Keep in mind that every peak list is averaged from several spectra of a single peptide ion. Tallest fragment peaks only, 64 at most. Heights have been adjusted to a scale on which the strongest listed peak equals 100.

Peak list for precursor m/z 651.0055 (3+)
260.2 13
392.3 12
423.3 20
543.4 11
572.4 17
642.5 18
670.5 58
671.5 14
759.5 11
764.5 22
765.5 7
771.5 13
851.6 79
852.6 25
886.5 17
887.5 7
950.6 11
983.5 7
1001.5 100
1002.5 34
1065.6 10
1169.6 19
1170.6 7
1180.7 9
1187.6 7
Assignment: RDGLEVTDDVSIVEYLK (prob. 0.99)
Elemental formula: C85H139N21O31
Calculated mass: 1949.9946 Da
Bonds covered: 8 of 16
Assignments:
260.2 13 y2
392.3 12 ?
423.3 20 y3
543.4 11 a5
572.4 17 ?
642.5 18 a6 or b12-NH3++
670.5 58 b6
671.5 14 b6 M+1
759.5 11 ?
764.5 22 y6
765.5 7 y6 M+1
771.5 13 b7
851.6 79 y7
852.6 25 y7 M+1
886.5 17 b8
887.5 7 b8 M+1
950.6 11 y8
983.5 7 b9-H2O
1001.5 100 b9
1002.5 34 b9 M+1
1065.6 10 y9
1169.6 19 b11-H2O
1170.6 7 ?
1180.7 9 y10
1187.6 7 b11

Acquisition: Derived from Zea mays. Dissociation method: HCD. MS2 resolution: low (0.5 m/z tolerance).